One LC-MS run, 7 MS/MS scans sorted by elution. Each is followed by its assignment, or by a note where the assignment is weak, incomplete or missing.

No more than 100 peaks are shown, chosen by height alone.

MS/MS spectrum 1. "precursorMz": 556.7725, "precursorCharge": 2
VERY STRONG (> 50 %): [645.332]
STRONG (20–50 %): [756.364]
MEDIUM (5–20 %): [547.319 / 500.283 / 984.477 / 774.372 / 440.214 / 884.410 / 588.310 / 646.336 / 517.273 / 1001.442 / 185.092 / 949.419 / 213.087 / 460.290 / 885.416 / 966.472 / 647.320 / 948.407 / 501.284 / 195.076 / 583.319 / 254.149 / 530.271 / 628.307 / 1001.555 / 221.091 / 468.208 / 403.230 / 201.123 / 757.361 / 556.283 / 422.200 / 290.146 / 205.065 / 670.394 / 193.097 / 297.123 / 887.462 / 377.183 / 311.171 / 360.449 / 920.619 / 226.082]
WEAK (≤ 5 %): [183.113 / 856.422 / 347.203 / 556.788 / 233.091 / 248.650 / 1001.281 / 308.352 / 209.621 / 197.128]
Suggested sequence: GAN[Ammonia-loss]LEGANLDR (0.75)
Matched peaks: b3 = 226.082 | y2 = 290.146 | y3 = 403.230 | a5 = 440.214 | b5 = 468.208 | y4 = 517.273 | y5 = 588.310 | y6-NH3 = 628.307 | y6 = 645.332 | y6 isotope = 646.336 | y7-H2O = 756.364 | y7-H2O isotope = 757.361 | y7 = 774.372 | y8 = 887.462 | y9-H2O = 966.472 | y9 = 984.477

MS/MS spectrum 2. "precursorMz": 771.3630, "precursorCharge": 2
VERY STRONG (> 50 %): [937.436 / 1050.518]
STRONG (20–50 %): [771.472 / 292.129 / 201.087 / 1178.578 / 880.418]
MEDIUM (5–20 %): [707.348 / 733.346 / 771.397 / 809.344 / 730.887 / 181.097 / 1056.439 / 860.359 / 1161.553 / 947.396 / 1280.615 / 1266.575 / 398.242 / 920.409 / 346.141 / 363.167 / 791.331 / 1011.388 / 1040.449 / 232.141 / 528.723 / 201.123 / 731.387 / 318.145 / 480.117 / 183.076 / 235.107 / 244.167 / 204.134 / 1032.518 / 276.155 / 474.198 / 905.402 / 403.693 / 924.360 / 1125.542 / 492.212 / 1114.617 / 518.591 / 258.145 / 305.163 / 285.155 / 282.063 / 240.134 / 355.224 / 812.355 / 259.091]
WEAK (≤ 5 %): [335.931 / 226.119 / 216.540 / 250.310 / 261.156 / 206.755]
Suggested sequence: EAYQLGFGERDEK (0.99)
Precursor error: -2.8 ppm | Intensity explained: 50% | Bond coverage: 7 of 12
Matched peaks: b2-H2O = 183.076 | b2 = 201.087 | int(AY) = 235.107 | y2-H2O = 258.145 | y2 = 276.155 | int(YQ) = 292.129 | b3-H2O = 346.141 | int(AYQ) = 363.167 | b4-H2O = 474.198 | b4 = 492.212 | y6 = 733.346 | y7 = 880.418 | y8-NH3 = 920.409 | y8 = 937.436 | y9-H2O = 1032.518 | y9 = 1050.518 | y10-NH3 = 1161.553 | y10 = 1178.578 | b11 = 1266.575

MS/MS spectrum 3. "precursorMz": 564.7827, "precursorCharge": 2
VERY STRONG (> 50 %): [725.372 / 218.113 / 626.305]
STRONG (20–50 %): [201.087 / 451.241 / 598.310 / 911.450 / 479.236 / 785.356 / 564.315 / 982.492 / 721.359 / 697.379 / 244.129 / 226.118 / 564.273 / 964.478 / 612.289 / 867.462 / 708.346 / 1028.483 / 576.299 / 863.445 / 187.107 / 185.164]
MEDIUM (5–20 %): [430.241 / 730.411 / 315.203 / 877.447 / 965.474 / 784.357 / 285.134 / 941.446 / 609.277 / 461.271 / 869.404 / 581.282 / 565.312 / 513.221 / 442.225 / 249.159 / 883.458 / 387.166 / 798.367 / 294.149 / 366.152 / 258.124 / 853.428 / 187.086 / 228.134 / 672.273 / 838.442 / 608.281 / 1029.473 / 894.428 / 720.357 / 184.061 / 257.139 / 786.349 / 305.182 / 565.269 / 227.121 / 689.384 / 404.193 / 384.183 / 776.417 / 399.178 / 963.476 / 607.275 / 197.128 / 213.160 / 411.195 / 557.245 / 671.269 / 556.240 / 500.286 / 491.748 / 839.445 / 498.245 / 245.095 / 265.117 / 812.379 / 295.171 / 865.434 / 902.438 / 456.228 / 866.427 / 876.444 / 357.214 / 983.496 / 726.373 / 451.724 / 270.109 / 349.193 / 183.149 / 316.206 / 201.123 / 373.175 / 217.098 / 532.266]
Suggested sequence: LNNHFVWAQ (0.98)
Precursor error: -0.3 ppm | Intensity explained: 43% | Bond coverage: 6 of 8
Matched peaks: y2-NH3 = 201.087 | y2 = 218.113 | b2 = 228.134 | int(NNH) = 366.152 | y3-NH3 = 387.166 | int(NHF) = 399.178 | y3 = 404.193 | a4 = 451.241 | b7++ = 456.228 | b4 = 479.236 | b8++ = 491.748 | int(NHFV) = 498.245 | int(NNHF) = 513.221 | a5 = 598.310 | b5-NH3 = 609.277 | b5 = 626.305 | a6 = 697.379 | b6-NH3 = 708.346 | b6 = 725.372 | b6 isotope = 726.373 | a7 = 883.458 | b7-NH3 = 894.428 | b7 = 911.450 | b8-H2O = 964.478 | b8-H2O isotope = 965.474 | b8 = 982.492 | b8 isotope = 983.496

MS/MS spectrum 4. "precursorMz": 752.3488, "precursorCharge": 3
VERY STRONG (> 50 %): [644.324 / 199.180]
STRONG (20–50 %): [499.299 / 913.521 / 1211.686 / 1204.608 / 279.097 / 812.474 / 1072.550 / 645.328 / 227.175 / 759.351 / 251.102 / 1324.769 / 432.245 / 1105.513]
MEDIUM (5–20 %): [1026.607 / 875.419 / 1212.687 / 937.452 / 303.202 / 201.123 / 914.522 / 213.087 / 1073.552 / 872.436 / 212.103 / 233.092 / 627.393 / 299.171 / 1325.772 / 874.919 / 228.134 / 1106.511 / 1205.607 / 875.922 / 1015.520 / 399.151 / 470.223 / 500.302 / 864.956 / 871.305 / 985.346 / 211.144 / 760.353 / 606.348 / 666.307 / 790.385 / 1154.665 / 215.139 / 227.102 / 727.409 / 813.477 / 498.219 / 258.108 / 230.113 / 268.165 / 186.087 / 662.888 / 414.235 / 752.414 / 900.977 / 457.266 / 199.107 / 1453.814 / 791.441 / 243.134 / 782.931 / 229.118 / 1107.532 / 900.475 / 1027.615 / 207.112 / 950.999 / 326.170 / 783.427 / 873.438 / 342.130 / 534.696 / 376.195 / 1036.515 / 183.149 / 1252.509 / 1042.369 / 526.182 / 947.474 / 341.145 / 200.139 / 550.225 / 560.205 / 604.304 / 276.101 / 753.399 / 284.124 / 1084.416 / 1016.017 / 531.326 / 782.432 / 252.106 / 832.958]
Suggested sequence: YDLDPENNTVSLLDPDEGVK with a sodium ion in place of a proton (+21.982 Da) (unlocalised) (0.90)
Matched peaks: a2 = 251.102 | a2 isotope = 252.106 | b2 = 279.097 | y3 = 303.202 | int(LDP) = 326.170 | int(PDE) = 342.130 | int(PDEG) = 399.151 | y4-H2O = 414.235 | y4 = 432.245 | int(PDEGV) = 498.219 | y6 = 644.324 | y6 isotope = 645.328 | y7 = 759.351 | y7 isotope = 760.353 | y8 = 872.436 | y8 isotope = 873.438 | y16++ = 874.919 | y16++ isotope = 875.419 | y16++ 2nd isotope = 875.922 | y10 = 1072.550 | y10 isotope = 1073.552 | b9 = 1084.416 | b11-H2O = 1252.509

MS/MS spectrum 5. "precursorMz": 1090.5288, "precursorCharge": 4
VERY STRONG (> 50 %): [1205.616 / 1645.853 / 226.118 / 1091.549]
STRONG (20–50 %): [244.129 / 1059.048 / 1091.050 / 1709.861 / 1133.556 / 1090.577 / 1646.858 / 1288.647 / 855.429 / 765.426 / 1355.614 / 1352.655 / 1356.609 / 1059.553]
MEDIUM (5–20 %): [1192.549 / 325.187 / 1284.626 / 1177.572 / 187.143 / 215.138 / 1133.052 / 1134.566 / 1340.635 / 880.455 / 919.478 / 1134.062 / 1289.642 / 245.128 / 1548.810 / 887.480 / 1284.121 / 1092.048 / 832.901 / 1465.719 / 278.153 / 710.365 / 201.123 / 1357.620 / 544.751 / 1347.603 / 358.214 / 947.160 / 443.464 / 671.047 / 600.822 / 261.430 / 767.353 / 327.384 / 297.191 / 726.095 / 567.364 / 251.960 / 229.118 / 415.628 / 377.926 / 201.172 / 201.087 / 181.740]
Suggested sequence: TIMGGIHSTFM[Oxidation]YPQVLTEAPETDYVVRGEGEEVTVN[Deamidated]LMK (0.40)
Matched peaks: a2 = 187.143 | b2 = 215.138 | y2 = 278.153 | b7 = 710.365 | y20++ = 1133.556 | y20++ isotope = 1134.062 | y20++ 2nd isotope = 1134.566 | b11 = 1192.549 | y23++ = 1284.121 | y23++ isotope = 1284.626 | y24++ = 1340.635 | b12 = 1355.614 | b12 isotope = 1356.609 | b12 2nd isotope = 1357.620

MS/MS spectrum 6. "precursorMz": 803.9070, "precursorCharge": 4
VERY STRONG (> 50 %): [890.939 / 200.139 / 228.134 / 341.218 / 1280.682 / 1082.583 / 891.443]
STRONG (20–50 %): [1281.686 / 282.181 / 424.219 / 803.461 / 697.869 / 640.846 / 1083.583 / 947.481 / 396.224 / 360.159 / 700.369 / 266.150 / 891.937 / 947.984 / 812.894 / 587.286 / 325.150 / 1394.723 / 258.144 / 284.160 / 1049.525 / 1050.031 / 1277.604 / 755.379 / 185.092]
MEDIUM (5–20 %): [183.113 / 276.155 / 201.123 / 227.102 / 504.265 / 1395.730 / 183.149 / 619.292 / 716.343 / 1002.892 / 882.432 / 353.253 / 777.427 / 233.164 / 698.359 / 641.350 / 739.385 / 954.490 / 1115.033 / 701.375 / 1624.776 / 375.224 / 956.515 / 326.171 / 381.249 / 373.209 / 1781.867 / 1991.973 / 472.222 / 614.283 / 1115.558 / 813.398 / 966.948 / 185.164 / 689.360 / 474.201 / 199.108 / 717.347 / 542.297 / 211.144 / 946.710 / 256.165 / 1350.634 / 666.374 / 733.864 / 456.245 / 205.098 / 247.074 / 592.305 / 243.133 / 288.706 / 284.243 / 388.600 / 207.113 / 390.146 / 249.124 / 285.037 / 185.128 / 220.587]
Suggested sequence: NLIMDIPSVMGFLGVDDNPTPLRPDEVEK with an M+1 precursor (0.99)
Intensity explained: 66% | Bond coverage: 17 of 28
Matched peaks: int(IP-CO) = 183.149 | int(PS) = 185.092 | int(PT) = 199.108 | a2 = 200.139 | int(GF) = 205.098 | int(IP) = 211.144 | b2 = 228.134 | int(MD) = 247.074 | y2-H2O = 258.144 | int(PSV-H2O) = 266.150 | y2 = 276.155 | int(PSV) = 284.160 | int(DIP) = 326.171 | b3 = 341.218 | int(IMD) = 360.159 | y3 = 375.224 | int(PSVMG) = 472.222 | y4 = 504.265 | b5 = 587.286 | y5 = 619.292 | y11++ = 640.846 | y11++ isotope = 641.350 | y12-NH3++ = 689.360 | y12++ = 697.869 | b6 = 700.369 | b6 isotope = 701.375 | y6 = 716.343 | y6 isotope = 717.347 | y13++ = 755.379 | y14++ = 812.894 | y14++ isotope = 813.398 | y16-NH3++ = 882.432 | y16++ = 890.939 | y16++ isotope = 891.443 | y16++ 2nd isotope = 891.937 | y17++ = 947.481 | y17++ isotope = 947.984 | y19++ = 1049.525 | y19++ isotope = 1050.031 | y9 = 1082.583 | y9 isotope = 1083.583 | y11 = 1280.682 | y11 isotope = 1281.686 | y12 = 1394.723 | y12 isotope = 1395.730 | y14 = 1624.776

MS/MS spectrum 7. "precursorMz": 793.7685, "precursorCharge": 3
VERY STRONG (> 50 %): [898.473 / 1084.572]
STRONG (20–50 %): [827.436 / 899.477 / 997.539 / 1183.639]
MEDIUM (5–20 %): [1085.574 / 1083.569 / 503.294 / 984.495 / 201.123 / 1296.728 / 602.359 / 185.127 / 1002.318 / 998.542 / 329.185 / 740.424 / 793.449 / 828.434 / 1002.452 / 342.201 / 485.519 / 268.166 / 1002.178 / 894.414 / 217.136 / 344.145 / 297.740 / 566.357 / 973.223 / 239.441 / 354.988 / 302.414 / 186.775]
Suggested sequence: GALSQALVDEVIVSVAD[Dehydrated]GAVTVQR (0.40)
Matched peaks: int(AL) = 185.127 | int(LS) = 201.123 | b4 = 329.185 | int(EVI) = 342.201 | int(VDE) = 344.145 | y4 = 503.294 | y5 = 602.359 | b8 = 740.424 | y8 = 827.436 | y8 isotope = 828.434 | y9 = 898.473 | y9 isotope = 899.477 | b10 = 984.495 | y10 = 997.539 | y10 isotope = 998.542 | b11 = 1083.569 | y11 = 1084.572 | y11 isotope = 1085.574 | y12 = 1183.639 | y13 = 1296.728

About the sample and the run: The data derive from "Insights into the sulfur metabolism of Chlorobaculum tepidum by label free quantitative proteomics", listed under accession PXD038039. Species of origin: Chlorobaculum tepidum TLS. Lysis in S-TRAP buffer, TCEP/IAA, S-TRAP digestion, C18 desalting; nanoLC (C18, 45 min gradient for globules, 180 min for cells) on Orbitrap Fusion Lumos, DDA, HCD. Protease used: trypsin. Precursors were fragmented using HCD.